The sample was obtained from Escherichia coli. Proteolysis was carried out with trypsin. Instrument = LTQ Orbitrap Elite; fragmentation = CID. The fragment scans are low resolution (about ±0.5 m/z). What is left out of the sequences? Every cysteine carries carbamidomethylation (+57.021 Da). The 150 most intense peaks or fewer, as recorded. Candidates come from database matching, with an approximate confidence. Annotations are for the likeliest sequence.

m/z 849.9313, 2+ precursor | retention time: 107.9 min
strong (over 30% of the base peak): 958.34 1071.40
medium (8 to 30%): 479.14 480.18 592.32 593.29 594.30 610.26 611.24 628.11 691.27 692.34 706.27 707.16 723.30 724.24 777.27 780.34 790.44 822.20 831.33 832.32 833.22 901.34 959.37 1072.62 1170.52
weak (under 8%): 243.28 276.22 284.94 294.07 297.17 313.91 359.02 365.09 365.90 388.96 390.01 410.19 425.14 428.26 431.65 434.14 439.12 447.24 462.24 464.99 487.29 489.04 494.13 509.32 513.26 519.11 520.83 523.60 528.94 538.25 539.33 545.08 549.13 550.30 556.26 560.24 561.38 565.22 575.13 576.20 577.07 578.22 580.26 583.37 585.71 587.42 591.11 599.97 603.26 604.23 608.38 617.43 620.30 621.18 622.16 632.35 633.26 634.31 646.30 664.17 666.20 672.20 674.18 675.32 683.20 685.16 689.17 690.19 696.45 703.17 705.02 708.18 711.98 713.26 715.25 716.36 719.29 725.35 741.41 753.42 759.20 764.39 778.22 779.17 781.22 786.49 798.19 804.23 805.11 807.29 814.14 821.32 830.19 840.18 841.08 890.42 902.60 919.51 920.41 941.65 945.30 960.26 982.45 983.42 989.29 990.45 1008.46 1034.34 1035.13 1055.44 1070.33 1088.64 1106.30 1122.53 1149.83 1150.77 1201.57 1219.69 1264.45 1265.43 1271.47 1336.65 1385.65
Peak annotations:
| m/z | ion |
|---|---|
| 577.07 | y4 |
| 610.26 | b7-H2O |
| 611.24 | b7-NH3 |
| 628.11 | b7 |
| 674.18 | y5-NH3 |
| 691.27 | y5 |
| 692.34 | y5 isotope |
| 723.30 | b8-H2O |
| 724.24 | b8-NH3 |
| 725.35 | b8-NH3 isotope |
| 780.34 | b9-H2O |
| 804.23 | y6 |
| 901.34 | y7 |
| 958.34 | y8 |
| 959.37 | y8 isotope |
| 1008.46 | b11 |
| 1071.40 | y9 |
| 1122.53 | b12 |
| 1170.52 | y10 |
| 1385.65 | y12 |
Sequence: ANGANTVIGPLNWDEK (0.99)
PTMs: none
Chemical formula: C74H115N21O25
Error: +6.3 ppm
Intensity explained: 38%
Bonds covered: 8 of 15
Source protein: Leucine-specific-binding protein (livK, P04816)
Protein positions: 331-346
Residues whose order the peaks leave open: A1-A4, N5-T6, W13-K16